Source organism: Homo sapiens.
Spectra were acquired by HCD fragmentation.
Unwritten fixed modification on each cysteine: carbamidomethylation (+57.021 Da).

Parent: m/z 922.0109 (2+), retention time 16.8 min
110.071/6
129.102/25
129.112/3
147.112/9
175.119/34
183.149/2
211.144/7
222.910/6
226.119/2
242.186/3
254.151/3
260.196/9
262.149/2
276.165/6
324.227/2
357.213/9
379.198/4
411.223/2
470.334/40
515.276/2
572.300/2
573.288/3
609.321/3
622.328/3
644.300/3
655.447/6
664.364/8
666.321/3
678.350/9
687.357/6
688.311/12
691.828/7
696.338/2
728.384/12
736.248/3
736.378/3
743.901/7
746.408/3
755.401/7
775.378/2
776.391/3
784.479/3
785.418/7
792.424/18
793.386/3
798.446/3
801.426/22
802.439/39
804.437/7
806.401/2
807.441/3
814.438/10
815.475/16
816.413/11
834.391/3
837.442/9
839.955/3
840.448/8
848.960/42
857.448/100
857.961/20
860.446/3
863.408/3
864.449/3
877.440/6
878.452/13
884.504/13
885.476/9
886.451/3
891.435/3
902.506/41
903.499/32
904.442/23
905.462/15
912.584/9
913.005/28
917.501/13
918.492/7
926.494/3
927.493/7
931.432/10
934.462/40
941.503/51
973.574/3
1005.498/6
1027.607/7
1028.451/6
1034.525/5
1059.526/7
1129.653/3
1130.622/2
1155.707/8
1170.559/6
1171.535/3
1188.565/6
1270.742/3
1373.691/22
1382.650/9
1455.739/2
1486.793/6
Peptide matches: {"KLDSEDKDKEGKPLLK": "99%"}
Mods: none | Chemical formula: C80H139N21O28 | Explained intensity: 36% | Bonds covered: 12 of 15 | Precursor neutral mass: 1842.007 Da | Order taken from the database: S4-E5, G11-K12, P13-L14
Fragment ions: 129.10: y1-H2O, 147.11: y1, 242.19: b2, 260.20: y2, 324.23: int. PLL, 357.21: b3, 470.33: y4, 573.29: b5, 655.45: y6, 678.35: b12-H2O²⁺, 687.36: b12²⁺, 688.31: b6, 743.90: y13²⁺, 784.48: y7, 792.42: b14²⁺, 801.43: y14²⁺, 816.41: b7, 839.96: b15-H2O²⁺, 840.45: b15-NH3²⁺, 848.96: b15²⁺, 857.96: y15²⁺, 912.58: y8, 913.01: precursor-H2O²⁺, 931.43: b8, 1027.61: y9, 1059.53: b9, 1155.71: y10, 1170.56: b10-H2O, 1171.54: b10-NH3, 1188.57: b10, 1270.74: y11, 1373.69: b12, 1486.79: y13